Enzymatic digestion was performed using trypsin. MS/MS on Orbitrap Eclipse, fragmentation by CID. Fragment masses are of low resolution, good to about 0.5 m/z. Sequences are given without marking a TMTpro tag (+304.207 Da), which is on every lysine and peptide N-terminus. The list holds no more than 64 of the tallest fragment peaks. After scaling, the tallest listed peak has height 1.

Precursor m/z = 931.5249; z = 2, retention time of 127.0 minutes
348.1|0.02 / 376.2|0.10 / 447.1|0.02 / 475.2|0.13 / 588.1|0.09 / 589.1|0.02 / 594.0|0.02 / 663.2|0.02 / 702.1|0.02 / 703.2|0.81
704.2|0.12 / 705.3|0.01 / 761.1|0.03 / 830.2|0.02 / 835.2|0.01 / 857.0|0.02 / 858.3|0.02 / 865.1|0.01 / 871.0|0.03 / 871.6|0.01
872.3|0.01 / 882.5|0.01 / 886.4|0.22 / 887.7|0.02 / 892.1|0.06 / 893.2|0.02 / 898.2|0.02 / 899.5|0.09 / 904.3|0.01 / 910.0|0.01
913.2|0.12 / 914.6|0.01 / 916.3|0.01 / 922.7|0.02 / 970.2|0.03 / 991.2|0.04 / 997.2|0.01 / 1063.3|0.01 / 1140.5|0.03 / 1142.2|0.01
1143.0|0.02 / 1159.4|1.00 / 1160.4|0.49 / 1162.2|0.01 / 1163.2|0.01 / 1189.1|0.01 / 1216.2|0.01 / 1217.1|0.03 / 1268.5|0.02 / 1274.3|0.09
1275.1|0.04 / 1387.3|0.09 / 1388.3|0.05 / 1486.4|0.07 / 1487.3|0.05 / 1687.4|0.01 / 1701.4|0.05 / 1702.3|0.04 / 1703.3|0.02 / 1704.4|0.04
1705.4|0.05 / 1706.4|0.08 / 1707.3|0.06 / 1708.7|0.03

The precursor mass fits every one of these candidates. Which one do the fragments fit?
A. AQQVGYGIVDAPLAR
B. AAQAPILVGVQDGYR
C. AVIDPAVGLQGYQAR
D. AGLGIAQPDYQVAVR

Result: C, AVIDPAVGLQGYQAR.

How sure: 0.99
Marked peaks: 348.1 a(1); 376.2 b(1); 475.2 b(2); 588.1 b(3); 589.1 b(3) iso1; 594.0 y(5); 703.2 b(4); 704.2 b(4) iso1; 892.1 y(8); 893.2 y(8) iso1; 970.2 b(7); 991.2 y(9); 1140.5 b(9); 1159.4 y(11); 1160.4 y(11) iso1; 1274.3 y(12); 1275.1 y(12) iso1; 1387.3 y(13); 1388.3 y(13) iso1; 1486.4 y(14); 1487.3 y(14) iso1